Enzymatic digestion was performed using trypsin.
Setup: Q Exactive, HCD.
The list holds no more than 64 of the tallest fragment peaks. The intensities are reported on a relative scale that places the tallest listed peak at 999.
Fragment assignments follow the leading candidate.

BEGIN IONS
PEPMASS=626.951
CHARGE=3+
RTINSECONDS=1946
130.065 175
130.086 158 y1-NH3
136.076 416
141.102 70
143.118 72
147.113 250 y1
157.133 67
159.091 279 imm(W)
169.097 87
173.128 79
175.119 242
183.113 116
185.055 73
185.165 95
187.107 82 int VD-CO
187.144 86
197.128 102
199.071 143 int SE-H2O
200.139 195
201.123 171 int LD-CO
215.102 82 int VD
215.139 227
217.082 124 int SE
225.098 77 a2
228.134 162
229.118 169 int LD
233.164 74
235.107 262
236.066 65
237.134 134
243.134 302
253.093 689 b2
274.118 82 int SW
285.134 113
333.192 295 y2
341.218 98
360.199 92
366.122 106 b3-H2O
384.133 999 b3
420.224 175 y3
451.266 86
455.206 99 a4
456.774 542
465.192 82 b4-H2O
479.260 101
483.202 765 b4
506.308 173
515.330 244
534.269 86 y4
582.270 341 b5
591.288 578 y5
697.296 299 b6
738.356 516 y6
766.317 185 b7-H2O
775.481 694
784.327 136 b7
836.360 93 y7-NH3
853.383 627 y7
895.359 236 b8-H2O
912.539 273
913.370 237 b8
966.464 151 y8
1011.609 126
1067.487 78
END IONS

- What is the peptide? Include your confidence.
  DHMVVDSELDFGNSWK, confident, 99%
Another precursor seems to contribute: LEVHFLGIGIR (2+, m/z 627.37): y1 175.119, b2 243.134, b4 479.260, y5 515.330, y7 775.481, y8 912.539, y9 1011.609